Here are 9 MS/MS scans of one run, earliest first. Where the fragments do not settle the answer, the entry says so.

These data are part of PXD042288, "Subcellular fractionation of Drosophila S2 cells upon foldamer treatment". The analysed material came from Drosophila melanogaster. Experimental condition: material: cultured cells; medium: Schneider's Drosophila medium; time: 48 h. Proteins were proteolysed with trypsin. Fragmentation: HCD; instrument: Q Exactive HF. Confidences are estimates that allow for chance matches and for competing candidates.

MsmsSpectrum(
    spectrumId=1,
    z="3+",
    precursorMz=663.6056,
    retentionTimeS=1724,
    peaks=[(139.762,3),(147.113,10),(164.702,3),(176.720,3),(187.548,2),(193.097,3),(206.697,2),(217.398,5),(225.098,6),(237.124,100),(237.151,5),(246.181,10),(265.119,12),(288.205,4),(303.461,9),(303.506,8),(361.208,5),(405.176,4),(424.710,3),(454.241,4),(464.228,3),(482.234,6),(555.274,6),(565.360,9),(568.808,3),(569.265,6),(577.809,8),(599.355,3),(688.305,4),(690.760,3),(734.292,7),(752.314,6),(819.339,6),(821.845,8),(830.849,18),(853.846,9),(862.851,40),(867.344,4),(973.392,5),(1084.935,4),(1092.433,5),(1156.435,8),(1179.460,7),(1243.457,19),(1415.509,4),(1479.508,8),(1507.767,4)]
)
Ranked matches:
- TYSGLSHSSSDDEM(ox)DDVK - confident
Molecular formula: C79H121N21O37S; Monoisotopic mass: 1987.7953 Da; Share of listed intensity explained: 67%; Observed mass: 1987.795 Da; Residues the ladder does not order: T1-Y2, G4-L5, S9-D11, E13-D15
Annotation: 237.12 = a2, 862.85 = y16^2+, 1243.46 = y11, 830.85 = y16-CH4SO^2+, 265.12 = b2, 246.18 = y2, 147.11 = y1, 853.85 = y16-H2O^2+, 1156.44 = y10, 734.29 = y13^2+, 1179.46 = y11-CH4SO, 752.31 = y6, 819.34 = y15^2+, 225.10 = internal SH, 361.21 = y3, 1092.43 = y10-CH4SO, 867.34 = y7, 690.76 = y12^2+

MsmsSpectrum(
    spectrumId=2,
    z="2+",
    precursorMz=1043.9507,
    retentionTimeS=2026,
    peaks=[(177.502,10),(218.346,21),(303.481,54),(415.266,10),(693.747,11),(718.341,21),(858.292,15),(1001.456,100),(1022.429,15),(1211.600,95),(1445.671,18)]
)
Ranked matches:
- DGPDQESM(ox)PLPADNGESPSK - tentative
Observed mass: 2085.887 Da
Annotation: 1001.46 = y10, 1211.60 = y12, 718.34 = y7, 1445.67 = y14, 858.29 = b8-H2O

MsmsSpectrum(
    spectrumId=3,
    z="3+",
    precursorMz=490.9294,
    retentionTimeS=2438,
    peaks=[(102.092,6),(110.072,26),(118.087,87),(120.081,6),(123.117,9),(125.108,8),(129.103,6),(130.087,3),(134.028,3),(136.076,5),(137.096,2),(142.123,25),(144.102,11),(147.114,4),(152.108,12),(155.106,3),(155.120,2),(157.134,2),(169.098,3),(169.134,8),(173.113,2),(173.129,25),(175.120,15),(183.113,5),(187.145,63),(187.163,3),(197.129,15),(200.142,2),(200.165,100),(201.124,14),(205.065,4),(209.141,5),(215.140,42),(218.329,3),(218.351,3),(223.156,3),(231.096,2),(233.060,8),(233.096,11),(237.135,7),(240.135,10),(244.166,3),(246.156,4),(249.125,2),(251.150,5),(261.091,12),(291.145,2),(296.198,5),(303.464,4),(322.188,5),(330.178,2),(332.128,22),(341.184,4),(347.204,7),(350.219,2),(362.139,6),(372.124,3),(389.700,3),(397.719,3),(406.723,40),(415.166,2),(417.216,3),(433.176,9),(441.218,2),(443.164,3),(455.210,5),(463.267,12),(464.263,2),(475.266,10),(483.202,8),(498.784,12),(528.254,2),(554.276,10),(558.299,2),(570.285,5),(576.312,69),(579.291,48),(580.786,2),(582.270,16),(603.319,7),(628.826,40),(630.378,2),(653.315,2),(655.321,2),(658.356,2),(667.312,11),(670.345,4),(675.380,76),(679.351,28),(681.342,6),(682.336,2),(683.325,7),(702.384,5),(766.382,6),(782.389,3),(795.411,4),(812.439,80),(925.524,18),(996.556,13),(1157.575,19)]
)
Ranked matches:
- LTVC[+58.0055]ALHVTQTAR - fairly confident
Protein match: Large ribosomal subunit protein eL18 (RpL18, Q9VS34); Position in protein: 98-110; Observed mass: 1469.766 Da
Annotation: 812.44 = y7, 675.38 = y6, 576.31 = y5, 187.15 = a2, 579.29 = y10^2+, 215.14 = b2, 406.72 = y7^2+, 628.83 = y11^2+, 679.35 = y12^2+, 110.07 = imm(H), 173.13 = internal TV-CO, 332.13 = internal VC[+58.0055]A, 1157.58 = y10, 925.52 = y8, 197.13 = b2-H2O, 175.12 = y1, 201.12 = internal TV, 996.56 = y9, 463.27 = y8^2+, 498.78 = y9^2+, 261.09 = internal VC[+58.0055], 233.10 = internal VC[+58.0055]-CO, 554.28 = b10-NH3^2+, 475.27 = y4, 433.18 = internal TVC[+58.0055]A, 483.20 = internal C[+58.0055]ALH, 233.06 = internal C[+58.0055]A, 237.14 = internal HV, 347.20 = y3, 362.14 = internal TVC[+58.0055], 209.14 = internal HV-CO, 296.20 = b3-H2O, 251.15 = internal LH, 322.19 = internal ALH, 183.11 = internal TV-H2O, 570.29 = y10-H2O^2+, 795.41 = y7-NH3, 246.16 = y2, 205.07 = internal C[+58.0055]A-CO, 670.35 = y12-H2O^2+, 223.16 = internal LH-CO, 397.72 = y7-H2O^2+, 389.70 = b7-H2O^2+, 330.18 = y3-NH3, 658.36 = y6-NH3, 558.30 = y5-H2O, 350.22 = internal LHV, 528.25 = b5-H2O

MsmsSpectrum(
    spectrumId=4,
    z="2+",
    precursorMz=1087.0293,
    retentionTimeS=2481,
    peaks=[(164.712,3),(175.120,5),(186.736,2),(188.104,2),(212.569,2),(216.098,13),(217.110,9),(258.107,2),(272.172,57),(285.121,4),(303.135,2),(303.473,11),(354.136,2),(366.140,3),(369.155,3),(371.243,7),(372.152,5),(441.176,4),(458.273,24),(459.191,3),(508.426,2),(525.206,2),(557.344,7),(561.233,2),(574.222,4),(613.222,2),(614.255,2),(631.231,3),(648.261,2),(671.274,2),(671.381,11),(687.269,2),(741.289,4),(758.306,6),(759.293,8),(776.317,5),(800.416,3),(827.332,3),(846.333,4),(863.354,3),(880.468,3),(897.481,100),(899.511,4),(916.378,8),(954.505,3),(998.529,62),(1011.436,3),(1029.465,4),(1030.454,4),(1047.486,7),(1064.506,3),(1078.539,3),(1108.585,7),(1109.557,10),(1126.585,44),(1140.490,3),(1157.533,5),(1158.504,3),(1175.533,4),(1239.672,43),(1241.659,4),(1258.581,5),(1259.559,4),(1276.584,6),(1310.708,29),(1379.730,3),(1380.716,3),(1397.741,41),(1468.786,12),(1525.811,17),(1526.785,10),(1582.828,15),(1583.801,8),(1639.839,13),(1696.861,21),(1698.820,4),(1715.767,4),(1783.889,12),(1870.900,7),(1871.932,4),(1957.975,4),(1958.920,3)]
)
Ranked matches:
- NTSSSGGGGASALQTPENVSVPR - confident
Molecular formula: C87H145N29O36; Monoisotopic mass: 2172.0407 Da; Share of listed intensity explained: 85%; Protein match: Proteasomal ubiquitin receptor ADRM1 homolog (Rpn13, Q7K2G1); Position in protein: 182-204; Observed mass: 2172.044 Da; Residues the ladder does not order: N1-T2
Annotation: 897.48 = y8, 998.53 = y9, 272.17 = y2, 1126.59 = y10, 1239.67 = y11, 1397.74 = y13, 1310.71 = y12, 458.27 = y4, 1696.86 = y18, 1525.81 = y15, 1582.83 = y16, 216.10 = b2, 1639.84 = y17, 1468.79 = y14, 1783.89 = y19, 671.38 = y6, 1109.56 = y10-NH3, 916.38 = b12-H2O, 759.29 = b10-NH3, 557.34 = y5, 1870.90 = y20, 371.24 = y3, 1047.49 = b13, 1108.59 = y10-H2O, 1276.58 = b15, 758.31 = b10-H2O, 175.12 = y1, 776.32 = b10, 372.15 = b4-H2O, 1157.53 = b14-H2O, 1258.58 = b15-H2O, 1957.98 = y21, 1175.53 = b14, 1030.45 = b13-NH3, 1259.56 = b15-NH3, 1029.47 = b13-H2O, 1715.77 = b19, 285.12 = b3-H2O, 846.33 = b11-NH3, 459.19 = b5-H2O, 863.35 = b11, 631.23 = b8-NH3, 880.47 = y8-NH3, 1379.73 = y13-H2O, 1380.72 = y13-NH3, 1158.50 = b14-NH3, 800.42 = y7, 188.10 = a2, 648.26 = b8, 687.27 = b9-H2O, 303.14 = b3

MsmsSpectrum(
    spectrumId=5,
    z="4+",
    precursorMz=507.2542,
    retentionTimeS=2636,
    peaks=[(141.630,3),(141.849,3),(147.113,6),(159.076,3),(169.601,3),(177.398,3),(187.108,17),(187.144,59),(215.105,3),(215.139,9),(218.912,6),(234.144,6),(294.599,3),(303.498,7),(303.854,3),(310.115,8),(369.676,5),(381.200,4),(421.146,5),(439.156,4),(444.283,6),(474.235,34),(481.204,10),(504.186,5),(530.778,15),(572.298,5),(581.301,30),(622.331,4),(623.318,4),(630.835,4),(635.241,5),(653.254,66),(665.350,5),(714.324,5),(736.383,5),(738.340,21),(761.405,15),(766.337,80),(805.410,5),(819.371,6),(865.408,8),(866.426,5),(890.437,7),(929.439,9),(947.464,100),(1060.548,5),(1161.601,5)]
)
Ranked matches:
- DVEHGDIVTIGEC[+58.0055]RPLSK - fairly confident
Observed mass: 2024.988 Da
Annotation: 947.46 = y8, 766.34 = b7, 653.25 = b6, 187.14 = internal TI-CO, 474.24 = y8^2+, 581.30 = y10^2+, 738.34 = a7, 187.11 = a2, 530.78 = y9^2+, 761.41 = y6, 481.20 = b4, 215.14 = internal TI, 865.41 = b8, 310.12 = internal HGD, 890.44 = y7, 234.14 = y2, 147.11 = y1, 444.28 = y4, 1161.60 = y10, 635.24 = b6-H2O, 736.38 = y13-NH3^2+, 572.30 = y10-H2O^2+, 1060.55 = y9, 504.19 = internal GEC[+58.0055]R, 630.84 = y11^2+, 439.16 = internal EHGD, 381.20 = y6^2+, 215.11 = b2

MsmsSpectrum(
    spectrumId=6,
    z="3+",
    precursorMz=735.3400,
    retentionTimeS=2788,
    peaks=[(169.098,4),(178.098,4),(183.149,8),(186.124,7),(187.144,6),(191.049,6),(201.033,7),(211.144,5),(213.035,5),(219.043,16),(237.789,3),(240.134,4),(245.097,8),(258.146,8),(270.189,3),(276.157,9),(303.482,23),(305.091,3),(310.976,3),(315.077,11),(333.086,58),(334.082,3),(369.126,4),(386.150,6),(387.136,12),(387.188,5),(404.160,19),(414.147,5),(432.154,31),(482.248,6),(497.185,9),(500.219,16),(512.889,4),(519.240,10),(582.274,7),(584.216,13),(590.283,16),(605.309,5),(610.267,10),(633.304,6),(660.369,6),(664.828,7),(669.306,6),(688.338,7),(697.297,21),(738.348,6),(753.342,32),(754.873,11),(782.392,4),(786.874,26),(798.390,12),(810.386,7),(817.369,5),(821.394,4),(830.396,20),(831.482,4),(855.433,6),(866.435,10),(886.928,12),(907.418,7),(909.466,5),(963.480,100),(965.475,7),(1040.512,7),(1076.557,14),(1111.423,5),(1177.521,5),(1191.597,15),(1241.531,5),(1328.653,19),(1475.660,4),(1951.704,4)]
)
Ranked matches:
- C[+58.0055]GNVISPM[+15.9949]HDIPLYANEEK - fairly confident
Observed mass: 2202.998 Da
Annotation: 963.48 = y8, 333.09 = b3, 753.34 = y6, 432.15 = b4, 786.87 = y13^2+, 830.40 = y14^2+, 404.16 = a4, 1328.65 = y11, 219.04 = b2, 590.28 = y5, 1191.60 = y10, 1076.56 = y9, 798.39 = y14-CH4SO^2+, 886.93 = y15^2+, 754.87 = y13-CH4SO^2+, 315.08 = b3-H2O, 866.44 = y7, 610.27 = internal PM[+15.9949]HDI, 519.24 = y4, 497.19 = internal PM[+15.9949]HD, 276.16 = y2, 183.15 = internal IP-CO, 245.10 = internal PM[+15.9949], 258.15 = y2-H2O, 201.03 = b2-H2O, 664.83 = y11^2+, 191.05 = a2, 738.35 = y12^2+, 482.25 = y8^2+, 1241.53 = b11, 414.15 = b4-H2O, 211.14 = internal IP, 1111.42 = b10-NH3, 387.19 = y3-H2O, 1475.66 = y12, 821.39 = y14-H2O^2+, 305.09 = a3

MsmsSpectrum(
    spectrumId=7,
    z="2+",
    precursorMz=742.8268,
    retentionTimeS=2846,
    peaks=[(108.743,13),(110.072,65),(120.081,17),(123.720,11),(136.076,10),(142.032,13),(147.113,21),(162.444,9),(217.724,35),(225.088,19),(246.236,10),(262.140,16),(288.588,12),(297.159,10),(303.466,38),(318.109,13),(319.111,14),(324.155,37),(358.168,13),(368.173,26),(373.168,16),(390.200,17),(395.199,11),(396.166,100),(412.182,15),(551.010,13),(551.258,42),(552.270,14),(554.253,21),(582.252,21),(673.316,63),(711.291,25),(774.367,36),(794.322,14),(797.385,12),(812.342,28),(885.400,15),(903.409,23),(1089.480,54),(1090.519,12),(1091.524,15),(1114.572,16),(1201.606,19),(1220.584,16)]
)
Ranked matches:
- (pyro)-QFHWETPADQDK - confident
Molecular formula: C67H89N17O22; Monoisotopic mass: 1483.6368 Da; Share of listed intensity explained: 58%; Protein match: Acetyl-coenzyme A synthetase (AcCoAS, Q9VP61); Position in protein: 47-58; Observed mass: 1483.639 Da; Residues the ladder does not order: Q1-H3, P7-D9
Annotation: 396.17 = b3, 110.07 = imm(H), 673.32 = y6, 1089.48 = y9, 774.37 = y7, 812.34 = b6, 368.17 = a3, 711.29 = b5, 903.41 = y8, 554.25 = a4, 147.11 = y1, 582.25 = b4, 390.20 = y3, 120.08 = imm(F), 373.17 = y3-NH3, 262.14 = y2, 885.40 = y8-H2O, 412.18 = internal PADQ, 794.32 = b6-H2O

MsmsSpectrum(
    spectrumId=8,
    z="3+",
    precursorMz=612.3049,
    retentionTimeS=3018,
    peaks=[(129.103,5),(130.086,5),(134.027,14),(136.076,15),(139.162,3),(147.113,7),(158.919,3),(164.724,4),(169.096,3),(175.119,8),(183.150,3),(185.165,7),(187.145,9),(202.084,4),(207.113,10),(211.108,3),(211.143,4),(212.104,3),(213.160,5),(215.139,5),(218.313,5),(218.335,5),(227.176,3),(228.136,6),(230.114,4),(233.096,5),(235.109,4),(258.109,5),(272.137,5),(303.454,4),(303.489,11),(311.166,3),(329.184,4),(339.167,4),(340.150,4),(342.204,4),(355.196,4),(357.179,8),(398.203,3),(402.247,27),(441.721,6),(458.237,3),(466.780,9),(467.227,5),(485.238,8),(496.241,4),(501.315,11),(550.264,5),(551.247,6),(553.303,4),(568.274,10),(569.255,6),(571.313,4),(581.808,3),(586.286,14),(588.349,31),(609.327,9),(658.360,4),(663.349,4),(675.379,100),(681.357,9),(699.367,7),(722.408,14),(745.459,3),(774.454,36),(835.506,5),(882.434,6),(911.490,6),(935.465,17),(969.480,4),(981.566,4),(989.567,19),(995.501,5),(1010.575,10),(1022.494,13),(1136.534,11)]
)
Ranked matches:
- QEVQTLNSC[+58.0055]VSSVINR - fairly confident
Protein match: Hsc70Cb, isoform G (Hsp110, M9MSL3); Position in protein: 767-782; Observed mass: 1833.893 Da
Annotation: 675.38 = y6, 774.45 = y7, 588.35 = y5, 402.25 = y3, 935.47 = y8, 586.29 = b5, 1022.49 = y9, 501.32 = y4, 1136.53 = y10, 568.27 = b5-H2O, 187.15 = internal TL-CO, 681.36 = b6-H2O, 357.18 = b3, 485.24 = b4, 175.12 = y1, 185.17 = internal VI-CO, 699.37 = b6, 882.43 = b8-H2O, 569.26 = b5-NH3, 228.14 = internal VQ, 467.23 = b4-H2O, 258.11 = b2, 215.14 = internal TL, 213.16 = internal VI, 272.14 = y2-NH3, 658.36 = y6-NH3, 340.15 = b3-NH3, 329.18 = a3, 339.17 = b3-H2O, 202.08 = internal NS, 230.11 = a2, 571.31 = y5-NH3

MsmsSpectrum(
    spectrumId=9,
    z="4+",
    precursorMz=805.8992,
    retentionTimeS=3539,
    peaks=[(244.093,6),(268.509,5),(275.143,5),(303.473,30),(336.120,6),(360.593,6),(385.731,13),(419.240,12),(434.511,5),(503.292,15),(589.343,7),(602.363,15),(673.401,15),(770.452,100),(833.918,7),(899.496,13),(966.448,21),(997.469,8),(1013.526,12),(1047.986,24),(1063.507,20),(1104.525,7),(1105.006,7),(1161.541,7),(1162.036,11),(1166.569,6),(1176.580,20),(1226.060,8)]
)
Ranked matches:
- NTQDFTGHALALFRDDEYLNEPAVNTIR - fairly confident
Molecular formula: C141H214N40O47; Monoisotopic mass: 3219.5585 Da; Share of listed intensity explained: 65%; Protein match: Rab GDP dissociation inhibitor (Gdi, Q24349); Position in protein: 180-207; Observed mass: 3219.568 Da; Residues the ladder does not order: N1-E17, N25-R28
Annotation: 770.45 = y7, 1047.99 = b18^2+, 966.45 = b17^2+, 602.36 = y5, 673.40 = y6, 503.29 = y4, 385.73 = y7^2+, 899.50 = y8, 1013.53 = y9, 1162.04 = b20^2+ 13C, 1226.06 = b21^2+, 1104.53 = b19^2+, 1161.54 = b20^2+, 244.09 = internal QD
Probably mixed in: DYGVLDEETGIPFR [z=2] - 336.12 = b3, 419.24 = y3, 589.34 = y5, 1063.51 = y9